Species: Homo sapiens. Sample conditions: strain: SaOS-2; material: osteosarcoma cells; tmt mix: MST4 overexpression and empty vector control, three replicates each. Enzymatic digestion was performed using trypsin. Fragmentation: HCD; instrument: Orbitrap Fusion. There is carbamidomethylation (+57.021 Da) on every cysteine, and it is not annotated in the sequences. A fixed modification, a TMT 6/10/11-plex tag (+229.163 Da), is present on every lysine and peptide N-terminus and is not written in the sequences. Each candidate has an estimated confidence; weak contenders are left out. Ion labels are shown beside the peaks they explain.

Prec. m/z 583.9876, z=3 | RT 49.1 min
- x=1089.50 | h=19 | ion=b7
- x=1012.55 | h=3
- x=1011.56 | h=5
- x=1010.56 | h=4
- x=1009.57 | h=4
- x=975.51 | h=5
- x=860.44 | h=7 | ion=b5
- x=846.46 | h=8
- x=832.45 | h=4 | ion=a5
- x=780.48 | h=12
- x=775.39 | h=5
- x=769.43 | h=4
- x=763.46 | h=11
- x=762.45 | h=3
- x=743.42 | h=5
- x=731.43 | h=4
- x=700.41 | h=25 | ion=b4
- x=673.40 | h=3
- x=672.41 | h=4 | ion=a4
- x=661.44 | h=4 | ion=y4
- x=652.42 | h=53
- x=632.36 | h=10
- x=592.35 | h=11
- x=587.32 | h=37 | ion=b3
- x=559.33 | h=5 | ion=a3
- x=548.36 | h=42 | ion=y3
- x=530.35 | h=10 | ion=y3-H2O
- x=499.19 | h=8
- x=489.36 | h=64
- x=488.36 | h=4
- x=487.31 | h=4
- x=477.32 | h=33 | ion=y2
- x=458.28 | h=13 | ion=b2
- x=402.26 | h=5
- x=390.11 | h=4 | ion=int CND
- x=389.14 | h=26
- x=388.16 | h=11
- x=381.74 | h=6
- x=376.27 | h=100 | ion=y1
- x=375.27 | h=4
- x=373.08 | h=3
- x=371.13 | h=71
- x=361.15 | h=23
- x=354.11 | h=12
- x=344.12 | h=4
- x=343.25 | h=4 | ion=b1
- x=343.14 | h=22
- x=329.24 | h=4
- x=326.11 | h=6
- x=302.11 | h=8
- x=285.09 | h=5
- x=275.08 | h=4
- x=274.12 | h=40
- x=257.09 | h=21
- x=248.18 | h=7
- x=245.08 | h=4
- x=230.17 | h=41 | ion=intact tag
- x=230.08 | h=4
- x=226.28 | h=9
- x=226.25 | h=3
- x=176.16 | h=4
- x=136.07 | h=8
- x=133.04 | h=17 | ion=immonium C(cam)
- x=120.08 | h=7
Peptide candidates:
1. LDELCNDIATK: 0.99
Formula: C69[13C]8H130N16[15N]2O25S
Monoisotopic mass: 1748.9384 Da
Error: +1.4 ppm
Intensity explained: 40%
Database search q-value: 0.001
Source protein: Bromodomain-containing protein 8 (BRD8, Q9H0E9)
Position in protein: 138-148
Organism: Homo sapiens
Neutral mass: 1748.941 Da
Residues the ladder does not order: N6-D7